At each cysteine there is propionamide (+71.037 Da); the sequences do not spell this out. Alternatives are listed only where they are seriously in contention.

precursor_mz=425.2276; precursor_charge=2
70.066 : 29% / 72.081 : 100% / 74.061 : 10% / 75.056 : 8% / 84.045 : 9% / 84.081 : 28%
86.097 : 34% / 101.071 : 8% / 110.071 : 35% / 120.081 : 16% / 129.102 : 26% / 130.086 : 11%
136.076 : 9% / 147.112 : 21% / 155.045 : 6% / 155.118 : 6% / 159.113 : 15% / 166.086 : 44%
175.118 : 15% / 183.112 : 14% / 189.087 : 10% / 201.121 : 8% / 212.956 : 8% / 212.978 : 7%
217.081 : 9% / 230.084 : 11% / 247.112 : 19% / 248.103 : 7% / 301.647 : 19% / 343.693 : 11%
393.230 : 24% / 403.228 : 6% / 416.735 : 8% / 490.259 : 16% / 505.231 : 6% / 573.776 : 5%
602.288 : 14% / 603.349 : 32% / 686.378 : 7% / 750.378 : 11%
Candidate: VM[+15.9949]LSAGQK
P(correct): 0.99
Matched intensity: 54% | Bonds covered: 5 of 7 | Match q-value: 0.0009 | Protein: Tensin-1 (TNS1, Q9GLM4) | Position in protein: 1875-1882 | Taxon: Bos taurus | Observed mass: 848.441 Da
What each peak is:
70.066 : 29% = unassigned / 72.081 : 100% = imm(V) / 74.061 : 10% = unassigned / 75.056 : 8% = unassigned / 84.045 : 9% = imm(Q-NH3) / 84.081 : 28% = imm(K-NH3)
86.097 : 34% = imm(L/I) / 101.071 : 8% = imm(Q) / 110.071 : 35% = unassigned / 120.081 : 16% = unassigned / 129.102 : 26% = y1-H2O / 130.086 : 11% = y1-NH3
136.076 : 9% = unassigned / 147.112 : 21% = y1 / 155.045 : 6% = unassigned / 155.118 : 6% = unassigned / 159.113 : 15% = unassigned / 166.086 : 44% = unassigned
175.118 : 15% = unassigned / 183.112 : 14% = b2-CH4SO / 189.087 : 10% = unassigned / 201.121 : 8% = unassigned / 212.956 : 8% = unassigned / 212.978 : 7% = unassigned
217.081 : 9% = unassigned / 230.084 : 11% = unassigned / 247.112 : 19% = b2 / 248.103 : 7% = unassigned / 301.647 : 19% = unassigned / 343.693 : 11% = unassigned
393.230 : 24% = parent-CH4SO++ / 403.228 : 6% = y4 / 416.735 : 8% = unassigned / 490.259 : 16% = y5 / 505.231 : 6% = unassigned / 573.776 : 5% = unassigned
602.288 : 14% = unassigned / 603.349 : 32% = y6 / 686.378 : 7% = y7-CH4SO / 750.378 : 11% = y7

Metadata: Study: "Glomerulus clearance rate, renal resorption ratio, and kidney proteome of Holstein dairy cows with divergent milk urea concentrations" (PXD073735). The sample was sourced from Bos taurus. Experimental condition: strain: German Holstein; material: kidney cortex and medulla; medium: total mixed ration, 15% crude protein. Enzyme: trypsin. Instrument | Q Exactive HF.